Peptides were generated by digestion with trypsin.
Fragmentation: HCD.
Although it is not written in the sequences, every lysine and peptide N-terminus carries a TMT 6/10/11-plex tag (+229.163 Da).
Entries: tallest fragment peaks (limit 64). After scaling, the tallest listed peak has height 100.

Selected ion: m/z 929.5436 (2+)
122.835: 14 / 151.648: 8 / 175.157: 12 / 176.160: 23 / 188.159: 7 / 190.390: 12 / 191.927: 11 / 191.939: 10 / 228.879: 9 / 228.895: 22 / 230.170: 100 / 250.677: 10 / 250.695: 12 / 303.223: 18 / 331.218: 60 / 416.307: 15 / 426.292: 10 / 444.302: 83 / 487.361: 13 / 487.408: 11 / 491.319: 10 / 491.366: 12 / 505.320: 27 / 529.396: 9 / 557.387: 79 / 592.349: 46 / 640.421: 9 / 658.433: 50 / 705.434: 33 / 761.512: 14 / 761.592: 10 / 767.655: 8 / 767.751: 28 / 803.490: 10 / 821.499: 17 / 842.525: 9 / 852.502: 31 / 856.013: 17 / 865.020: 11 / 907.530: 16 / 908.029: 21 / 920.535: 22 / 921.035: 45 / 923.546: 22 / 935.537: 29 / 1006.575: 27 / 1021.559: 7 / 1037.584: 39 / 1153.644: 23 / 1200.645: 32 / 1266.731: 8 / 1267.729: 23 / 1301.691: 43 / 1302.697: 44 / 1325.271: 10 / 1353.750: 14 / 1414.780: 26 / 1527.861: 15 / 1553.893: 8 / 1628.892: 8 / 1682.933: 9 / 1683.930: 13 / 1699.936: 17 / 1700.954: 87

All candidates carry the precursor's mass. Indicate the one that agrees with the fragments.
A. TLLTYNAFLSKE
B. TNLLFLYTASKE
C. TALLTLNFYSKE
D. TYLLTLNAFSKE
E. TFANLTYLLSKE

A (TLLTYNAFLSKE). Matching b and y ions: 21 for A, 7 for B, 7 for C, 9 for D and 9 for E.

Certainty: very strong, 99%
Annotated peaks:
| m/z | ion |
|---|---|
| 230.170 | cleaved tag |
| 303.223 | a_1 |
| 331.218 | b_1 |
| 416.307 | a_2 |
| 426.292 | b_2-H2O |
| 444.302 | b_2 |
| 505.320 | y_2 |
| 529.396 | a_3 |
| 557.387 | b_3 |
| 592.349 | y_3 |
| 640.421 | b_4-H2O |
| 658.433 | b_4 |
| 705.434 | y_4 |
| 803.490 | b_5-H2O |
| 821.499 | b_5 |
| 852.502 | y_5 |
| 856.013 | b_11++ |
| 920.535 | precursor-H2O++ |
| 921.035 | precursor-NH3++ |
| 923.546 | y_6 |
| 935.537 | b_6 |
| 1006.575 | b_7 |
| 1037.584 | y_7 |
| 1153.644 | b_8 |
| 1200.645 | y_8 |
| 1266.731 | b_9 |
| 1301.691 | y_9 |
| 1302.697 | y_9 M+1 |
| 1353.750 | b_10 |
| 1414.780 | y_10 |
| 1527.861 | y_11 |